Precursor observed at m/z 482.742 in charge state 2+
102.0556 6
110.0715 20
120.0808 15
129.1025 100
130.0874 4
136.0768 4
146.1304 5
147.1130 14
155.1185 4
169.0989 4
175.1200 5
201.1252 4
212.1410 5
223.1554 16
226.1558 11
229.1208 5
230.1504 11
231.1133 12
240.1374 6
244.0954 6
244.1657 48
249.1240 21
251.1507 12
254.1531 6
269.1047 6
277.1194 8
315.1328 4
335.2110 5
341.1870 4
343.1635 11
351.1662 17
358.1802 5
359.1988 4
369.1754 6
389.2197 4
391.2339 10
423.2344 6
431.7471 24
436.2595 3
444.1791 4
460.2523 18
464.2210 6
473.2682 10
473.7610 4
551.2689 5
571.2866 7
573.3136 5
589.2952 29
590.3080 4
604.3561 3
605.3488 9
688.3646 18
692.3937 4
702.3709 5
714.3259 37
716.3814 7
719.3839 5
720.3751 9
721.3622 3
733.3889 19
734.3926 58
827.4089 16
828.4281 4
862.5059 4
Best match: HLYSASMR
Match probability: 0.99
Modified residues: none | Molecular formula: C41H65N13O12S | Calculated mass: 963.4596 Da | Share of listed intensity explained: 15% | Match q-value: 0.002 | Protein match: DNA-directed RNA polymerase subunit Rpo1C (rpo1C, Q6LXI7)
Marked peaks:
imm(H): 110.0715
imm(Y): 136.0768
y1: 175.1200
a2: 223.1554
b2: 251.1507
y5: 551.2689
y6: 714.3259
y7: 827.4089

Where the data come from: Species listed for the study: Nitratidesulfovibrio vulgaris str. Hildenborough and Methanococcus maripaludis S2. Sample conditions: treatment: monoculture; material: whole cells; medium: CCMA medium, anaerobic, 37 °C; time: stationary phase. Enzyme used for proteolysis: trypsin. Instrument: Orbitrap Exploris 480; fragmentation: HCD.